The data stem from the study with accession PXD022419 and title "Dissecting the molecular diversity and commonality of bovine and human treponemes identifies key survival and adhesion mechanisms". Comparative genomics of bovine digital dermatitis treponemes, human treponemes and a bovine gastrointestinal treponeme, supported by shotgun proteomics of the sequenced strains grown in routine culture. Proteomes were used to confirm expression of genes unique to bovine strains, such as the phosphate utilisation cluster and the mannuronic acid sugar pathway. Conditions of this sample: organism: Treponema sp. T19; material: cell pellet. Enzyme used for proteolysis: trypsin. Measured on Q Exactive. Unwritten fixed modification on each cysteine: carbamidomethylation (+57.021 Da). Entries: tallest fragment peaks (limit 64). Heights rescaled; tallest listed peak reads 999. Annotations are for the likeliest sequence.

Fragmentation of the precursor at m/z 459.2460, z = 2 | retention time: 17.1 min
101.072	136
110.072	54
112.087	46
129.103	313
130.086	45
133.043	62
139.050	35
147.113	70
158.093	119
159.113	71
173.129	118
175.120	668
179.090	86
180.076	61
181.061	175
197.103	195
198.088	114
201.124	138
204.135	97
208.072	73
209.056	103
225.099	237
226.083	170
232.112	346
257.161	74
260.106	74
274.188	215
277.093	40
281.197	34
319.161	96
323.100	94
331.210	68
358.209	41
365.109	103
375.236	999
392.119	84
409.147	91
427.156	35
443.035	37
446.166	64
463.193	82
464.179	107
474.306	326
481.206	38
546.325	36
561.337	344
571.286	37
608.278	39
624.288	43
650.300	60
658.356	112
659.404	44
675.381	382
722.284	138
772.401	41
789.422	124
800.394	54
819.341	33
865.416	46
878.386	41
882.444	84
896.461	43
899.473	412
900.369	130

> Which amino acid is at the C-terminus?
It is arginine (R).

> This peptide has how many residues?
Its length is 8 residues.

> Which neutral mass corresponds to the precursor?
916.477 Da, obtained as 2 × (m/z − 1.00728).

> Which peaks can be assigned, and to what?
y1 +R 175.120, y2 +V 274.188, y3 +T 375.236, y4 +V 474.306, y5 +S 561.337, y6 +N 675.381, y7 +N 789.422, y1-17 158.093, y2-17 257.161, y3-17 358.209, y6-17 658.356, y7-17 772.401, b2-18 225.099, b2-17 226.083, b4-17 427.156, a1 101.072, internal VT-28 173.129, internal VT 201.124, Imm-R-17 112.087

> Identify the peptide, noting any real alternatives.
QNNSVTVR 99%

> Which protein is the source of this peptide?
Threonine--tRNA ligase (thrS, A0AA87NLQ4, Treponema medium), residues 548 to 555.

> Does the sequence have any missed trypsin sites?
None present.